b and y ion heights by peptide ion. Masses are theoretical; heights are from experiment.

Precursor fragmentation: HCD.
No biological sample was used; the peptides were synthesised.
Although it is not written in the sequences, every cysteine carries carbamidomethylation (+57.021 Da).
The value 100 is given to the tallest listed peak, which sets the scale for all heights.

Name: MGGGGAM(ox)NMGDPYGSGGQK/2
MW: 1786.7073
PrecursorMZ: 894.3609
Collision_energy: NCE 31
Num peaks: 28
147.113 7 y1
189.069 3 b2
246.091 3 b3
275.171 3 y2
303.112 2 b4
332.193 8 y3
360.134 3 b5
389.214 16 y4
431.171 7 b6
476.246 12 y5
533.268 31 y6
548.740 1 y11^2
578.206 7 b7
605.761 2 y12^2
692.249 4 b8
696.331 4 y7
793.384 100 y8
800.330 1 y17^2
823.290 4 b9
828.841 1 y18^2
880.311 2 b10
908.411 6 y9
965.432 33 y10
995.338 4 b11
1096.473 9 y11
1210.516 15 y12
1357.551 4 y13
1428.588 1 y14

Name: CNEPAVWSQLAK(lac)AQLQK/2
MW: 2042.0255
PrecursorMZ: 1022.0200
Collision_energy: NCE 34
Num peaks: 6
147.113 85 y1
388.255 69 y3
587.351 100 y5
787.467 68 y6
1186.679 83 y10
1372.758 66 y11

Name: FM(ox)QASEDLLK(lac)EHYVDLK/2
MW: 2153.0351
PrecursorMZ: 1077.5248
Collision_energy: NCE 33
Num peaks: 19
147.113 71 y1
260.197 100 y2
295.111 72 b2
375.224 28 y3
423.170 54 b3
474.292 25 y4
494.207 15 b4
626.300 7 b10^2
637.356 33 y5
710.281 7 b6
774.414 61 y6
903.457 37 y7
1103.573 47 y8
1216.657 31 y9
1329.741 26 y10
1444.768 24 y11
1573.811 12 y12
1660.843 40 y13
1731.880 23 y14

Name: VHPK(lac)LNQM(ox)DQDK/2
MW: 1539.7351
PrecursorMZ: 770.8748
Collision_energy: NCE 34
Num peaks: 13
147.113 13 y1
237.135 100 b2
262.140 7 y2
390.198 5 y3
505.225 3 y4
647.388 3 b5
652.261 5 y5
652.811 42 y10^2
721.341 5 y11^2
894.362 11 y7
1007.446 18 y8
1207.562 9 y9
1304.615 59 y10

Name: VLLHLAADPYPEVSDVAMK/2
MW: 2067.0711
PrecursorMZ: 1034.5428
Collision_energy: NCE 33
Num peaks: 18
147.113 46 y1
213.160 54 b2
278.153 25 y2
349.190 22 y3
448.259 15 y4
463.303 61 b4
576.387 42 b5
647.424 22 b6
650.318 18 y6
749.386 22 y7
833.488 40 b8
975.482 49 y9
1093.604 28 b10
1235.598 100 y11
1319.699 13 b12
1350.625 17 y12
1421.662 16 y13
1605.783 14 y15

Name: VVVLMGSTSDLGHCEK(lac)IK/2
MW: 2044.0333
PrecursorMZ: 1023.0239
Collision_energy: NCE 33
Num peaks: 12
147.113 8 y1
199.144 100 b2
260.197 7 y2
298.213 89 b3
411.297 27 b4
460.313 8 y3
542.337 3 b5
589.356 7 y4
629.808 5 y10^2
752.359 5 y13^2
943.467 17 y7
1503.711 17 y13

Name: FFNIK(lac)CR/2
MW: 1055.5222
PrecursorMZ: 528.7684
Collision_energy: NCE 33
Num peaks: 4
175.119 58 y1
295.144 100 b2
409.187 71 b3
522.271 4 b4

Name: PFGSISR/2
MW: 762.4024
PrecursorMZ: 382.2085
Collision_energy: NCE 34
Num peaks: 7
175.119 100 y1
245.128 6 b2
262.151 2 y2
389.182 2 b4
462.267 2 y4
519.289 22 y5
666.357 24 y6

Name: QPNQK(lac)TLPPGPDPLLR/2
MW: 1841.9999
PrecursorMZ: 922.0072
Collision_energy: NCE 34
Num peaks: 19
175.119 16 y1
226.119 3 b2
288.203 2 y2
340.162 12 b3
432.751 1 y8^2
468.220 6 b4
481.277 8 y9^2
498.340 85 y4
613.367 1 y5
710.420 2 y6
767.441 4 y7
769.384 1 b6
864.494 12 y8
882.468 2 b7
961.547 100 y9
1074.631 11 y10
1175.678 20 y11
1375.794 6 y12
1617.896 6 y14

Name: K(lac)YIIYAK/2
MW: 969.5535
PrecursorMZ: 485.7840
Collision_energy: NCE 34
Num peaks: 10
147.113 55 y1
218.150 59 y2
364.187 51 b2
381.213 100 y3
477.271 54 b3
494.297 48 y4
590.355 9 b4
607.381 69 y5
753.418 2 b5
770.445 42 y6

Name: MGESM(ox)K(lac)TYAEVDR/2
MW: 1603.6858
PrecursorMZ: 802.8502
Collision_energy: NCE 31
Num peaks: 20
175.119 100 y1
189.069 25 b2
290.146 24 y2
318.112 34 b3
389.214 22 y3
405.144 8 b4
427.206 15 y7^2
518.257 66 y4
544.225 35 b9^2
552.179 1 b5
589.294 43 y5
752.295 5 b6
752.357 60 y6
853.343 2 b7
853.405 88 y7
1053.521 49 y8
1200.557 7 y9
1216.486 2 b10
1287.589 22 y10
1473.653 1 y12

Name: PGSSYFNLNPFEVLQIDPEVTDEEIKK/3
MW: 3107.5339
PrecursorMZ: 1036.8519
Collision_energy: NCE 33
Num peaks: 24
147.113 21 y1
155.081 7 b2
242.114 7 b3
275.208 8 y2
329.146 8 b4
492.209 9 b5
517.334 4 y4
594.311 17 y10^2
639.277 11 b6
646.377 13 y5
753.320 17 b7
761.404 9 y6
862.452 25 y7
866.404 23 b8
961.520 12 y8
980.447 61 b9
1090.563 10 y9
1187.615 100 y10
1302.642 34 y11
1353.611 31 b12
1415.726 21 y12
1452.679 12 b13
1543.785 7 y13
1656.869 5 y14

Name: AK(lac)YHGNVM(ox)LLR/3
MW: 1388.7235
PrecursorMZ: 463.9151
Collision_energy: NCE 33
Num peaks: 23
175.119 63 y1
272.160 44 b2
286.645 8 b4^2
288.203 40 y2
315.156 4 b5^2
324.199 7 y5^2
372.177 22 b6^2
401.287 100 y3
421.711 4 b7^2
435.224 7 b3
478.261 53 y8^2
548.323 45 y4
551.771 3 b9^2
559.792 13 y9^2
572.283 9 b4
629.304 10 b5
647.391 5 y5
659.850 18 y10^2
743.347 55 b6
761.434 7 y6
818.455 45 y7
842.416 27 b7
955.514 6 y8